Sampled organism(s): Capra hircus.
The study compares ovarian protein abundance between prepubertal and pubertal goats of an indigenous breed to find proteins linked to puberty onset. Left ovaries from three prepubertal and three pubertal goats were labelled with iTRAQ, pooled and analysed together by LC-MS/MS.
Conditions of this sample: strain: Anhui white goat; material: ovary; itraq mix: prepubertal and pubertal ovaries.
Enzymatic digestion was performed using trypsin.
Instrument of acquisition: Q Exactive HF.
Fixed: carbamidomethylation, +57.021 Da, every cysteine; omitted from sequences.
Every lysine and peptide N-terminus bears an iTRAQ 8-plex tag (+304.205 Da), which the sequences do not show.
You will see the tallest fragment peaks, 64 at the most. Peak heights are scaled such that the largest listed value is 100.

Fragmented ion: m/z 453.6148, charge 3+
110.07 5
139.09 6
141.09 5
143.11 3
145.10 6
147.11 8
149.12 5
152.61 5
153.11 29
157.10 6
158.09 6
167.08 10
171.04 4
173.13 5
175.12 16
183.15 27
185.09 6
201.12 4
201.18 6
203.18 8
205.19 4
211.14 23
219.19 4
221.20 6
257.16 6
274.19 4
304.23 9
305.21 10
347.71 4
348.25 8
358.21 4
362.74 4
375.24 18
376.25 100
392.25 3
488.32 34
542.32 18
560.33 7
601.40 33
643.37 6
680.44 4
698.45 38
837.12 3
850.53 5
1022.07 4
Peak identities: 175.12 [y(1) +R], 274.19 [y(2) +V], 375.24 [y(3) +T], 488.32 [y(4) +L], 601.40 [y(5) +L], 698.45 [y(6) +P], 376.25 [b(1) +A], 560.33 [b(3) +PS], 158.09 [y(1)-NH3], 257.16 [y(2)-NH3], 358.21 [y(3)-NH3], 680.44 [y(6)-H2O], 542.32 [b(3)-H2O], 643.37 [b(4)-H2O], 348.25 [a(1)], 157.10 [internal PS-CO], 167.08 [internal PS-H2O], 173.13 [internal TV-CO], 183.15 [internal PL-CO], 185.09 [internal PS], 201.12 [internal TV], 211.14 [internal PL]
Rank 1: APSTPLLTVR (0.99)
Molecular formula: C54[13C]7H107N16[15N]O17; Theoretical neutral mass: 1357.8236 Da; Precursor mass error: -0.8 ppm; Measured neutral mass: 1357.823 Da; Residues the ladder does not order: P2-S3